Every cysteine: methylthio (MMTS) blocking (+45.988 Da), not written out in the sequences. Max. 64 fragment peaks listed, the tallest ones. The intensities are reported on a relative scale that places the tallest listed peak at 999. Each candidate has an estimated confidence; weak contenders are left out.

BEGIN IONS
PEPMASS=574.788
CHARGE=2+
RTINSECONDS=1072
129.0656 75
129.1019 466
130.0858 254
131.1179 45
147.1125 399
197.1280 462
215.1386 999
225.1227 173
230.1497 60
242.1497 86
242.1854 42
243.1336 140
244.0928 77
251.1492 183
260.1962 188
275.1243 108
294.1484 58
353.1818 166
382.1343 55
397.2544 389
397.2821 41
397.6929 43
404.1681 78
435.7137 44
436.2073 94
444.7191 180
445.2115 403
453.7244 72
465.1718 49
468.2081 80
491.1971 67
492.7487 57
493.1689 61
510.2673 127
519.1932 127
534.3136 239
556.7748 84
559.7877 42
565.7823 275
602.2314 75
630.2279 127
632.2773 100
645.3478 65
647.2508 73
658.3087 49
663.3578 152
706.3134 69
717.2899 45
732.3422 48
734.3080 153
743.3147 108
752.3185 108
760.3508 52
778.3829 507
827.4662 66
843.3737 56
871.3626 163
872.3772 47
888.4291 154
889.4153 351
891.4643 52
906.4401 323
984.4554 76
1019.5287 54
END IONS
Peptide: ELQDEHHLK (confident, 99%)
PTMs: none | Share of listed intensity explained: 77% | Bonds covered: 8 of 8 | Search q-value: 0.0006 | Protein: Dihydrolipoyl dehydrogenase (AXG93_369s1030, A0A176VSI1) | Protein's organism: Marchantia polymorpha | Observed mass: 1147.561 Da | Residues whose order the peaks leave open: none
Peak identities: y1-H2O at 129.1019 | y1-NH3 at 130.0858 | y1 at 147.1125 | a2 at 215.1386 | b2-H2O at 225.1227 | LQ internal at 242.1497 | y2-H2O at 242.1854 | b2 at 243.1336 | QD internal at 244.0928 | HL internal at 251.1492 | y2 at 260.1962 | HH internal at 275.1243 | b3-H2O at 353.1818 | DEH internal at 382.1343 | y3 at 397.2544 | EHH internal at 404.1681 | y7-H2O++ at 444.7191 | y7-NH3++ at 445.2115 | y7++ at 453.7244 | b4-H2O at 468.2081 | y8++ at 510.2673 | DEHH internal at 519.1932 | y4 at 534.3136 | p-H2O++ at 565.7823 | y5-H2O at 645.3478 | y5 at 663.3578 | b6-H2O at 734.3080 | b6 at 752.3185 | y6 at 778.3829 | b7-H2O at 871.3626 | y7-H2O at 888.4291 | y7-NH3 at 889.4153 | y7 at 906.4401 | b8-H2O at 984.4554 | y8 at 1019.5287

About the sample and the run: Sample organism: Marchantia polymorpha. The proteins were cleaved with trypsin. The peptide ions were fragmented by HCD; the mass spectrometer was Orbitrap Exploris 480.